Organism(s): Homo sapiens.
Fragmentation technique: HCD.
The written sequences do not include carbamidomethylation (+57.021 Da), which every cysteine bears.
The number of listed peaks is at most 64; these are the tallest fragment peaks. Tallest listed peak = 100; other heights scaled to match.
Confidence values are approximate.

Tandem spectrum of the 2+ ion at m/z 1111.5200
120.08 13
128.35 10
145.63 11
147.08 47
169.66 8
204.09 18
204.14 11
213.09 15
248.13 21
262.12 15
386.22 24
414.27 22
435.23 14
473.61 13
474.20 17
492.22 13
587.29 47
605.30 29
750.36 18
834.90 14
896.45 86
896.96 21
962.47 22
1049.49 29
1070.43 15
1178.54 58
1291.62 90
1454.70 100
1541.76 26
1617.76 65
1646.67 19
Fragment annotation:
y1 +Q	147.08
y2 +T	248.13
y9	962.47
y10 +S	1049.49
y11 +E	1178.54
y12 +L	1291.62
y13 +Y	1454.70
y14 +Y	1617.76
b4	492.22
b5 +L	605.30
b2-H2O	213.09
b4-H2O	474.20
b5-H2O	587.29
b6-H2O	750.36
internal FN	262.12
immonium F	120.08
Possible peptides:
- ETFNLYYLESDRDLGASTQ [very strong]
Modifications: none; Chemical formula: C97H144N24O36; Calculated mass: 2221.0175 Da; Precursor error: +3.6 ppm